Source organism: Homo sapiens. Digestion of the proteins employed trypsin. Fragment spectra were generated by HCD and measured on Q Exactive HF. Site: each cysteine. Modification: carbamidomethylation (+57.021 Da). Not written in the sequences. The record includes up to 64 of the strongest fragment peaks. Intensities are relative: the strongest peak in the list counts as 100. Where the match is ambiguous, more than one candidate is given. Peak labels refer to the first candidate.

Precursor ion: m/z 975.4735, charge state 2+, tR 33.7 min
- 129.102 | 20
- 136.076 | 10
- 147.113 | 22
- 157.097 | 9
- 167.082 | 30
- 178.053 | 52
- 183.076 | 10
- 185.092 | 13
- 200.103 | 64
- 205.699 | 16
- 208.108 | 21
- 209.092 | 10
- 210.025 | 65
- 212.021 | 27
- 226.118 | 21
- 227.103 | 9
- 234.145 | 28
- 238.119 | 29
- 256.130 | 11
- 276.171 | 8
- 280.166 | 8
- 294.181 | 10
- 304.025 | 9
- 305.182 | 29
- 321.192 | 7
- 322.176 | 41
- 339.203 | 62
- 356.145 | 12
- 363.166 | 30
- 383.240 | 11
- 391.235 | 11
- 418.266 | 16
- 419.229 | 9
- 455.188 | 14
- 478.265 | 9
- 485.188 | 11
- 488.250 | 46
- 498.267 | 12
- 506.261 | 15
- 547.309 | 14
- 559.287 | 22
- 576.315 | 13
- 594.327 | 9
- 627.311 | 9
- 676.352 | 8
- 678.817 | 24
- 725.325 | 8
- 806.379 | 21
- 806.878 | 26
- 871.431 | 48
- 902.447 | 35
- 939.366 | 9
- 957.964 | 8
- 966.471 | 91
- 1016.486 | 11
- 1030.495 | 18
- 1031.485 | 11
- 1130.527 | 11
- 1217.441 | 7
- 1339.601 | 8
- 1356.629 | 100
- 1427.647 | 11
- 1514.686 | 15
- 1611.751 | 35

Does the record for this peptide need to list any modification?
None.

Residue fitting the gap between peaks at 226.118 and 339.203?
The residue matching the gap of 113.085 is leucine or isoleucine (L/I), residue mass 113.084.

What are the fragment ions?
129.10 [y1-H2O] | 147.11 [y1] | 157.10 [PS-CO internal] | 167.08 [PS-H2O internal] | 185.09 [PS internal] | 208.11 [b2-H2O] | 209.09 [b2-NH3] | 226.12 [b2] | 227.10 [PE internal] | 234.15 [y2] | 238.12 [PSA-H2O internal] | 256.13 [PSA internal] | 305.18 [y3] | 321.19 [b3-H2O] | 322.18 [b3-NH3] | 339.20 [b3] | 356.15 [PEE internal] | 418.27 [y4] | 419.23 [b4-NH3] | 455.19 [PENN internal] | 485.19 [PEEE internal] | 506.26 [b5-NH3] | 547.31 [y5] | 576.32 [b6-H2O] | 594.33 [b6] | 676.35 [y6] | 678.82 [y12++] | 806.38 [y15++] | 806.88 [y15++ isotope] | 902.45 [y8] | 966.47 [precursor-H2O++] | 1016.49 [y9] | 1030.50 [b10-H2O] | 1031.49 [b10-NH3] | 1130.53 [y10] | 1339.60 [y12-NH3] | 1356.63 [y12] | 1514.69 [y14] | 1611.75 [y15]

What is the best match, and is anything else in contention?
QPLPSAPENNPEEELASK
Conf.: 99%

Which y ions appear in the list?
y1, y2, y3, y4, y5, y6, y8, y9, y10, y12, y14 and y15.

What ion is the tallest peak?
m/z 1356.629 is labelled y12, which refers to the last 12 residues (PENNPEEELASK), charge 1+.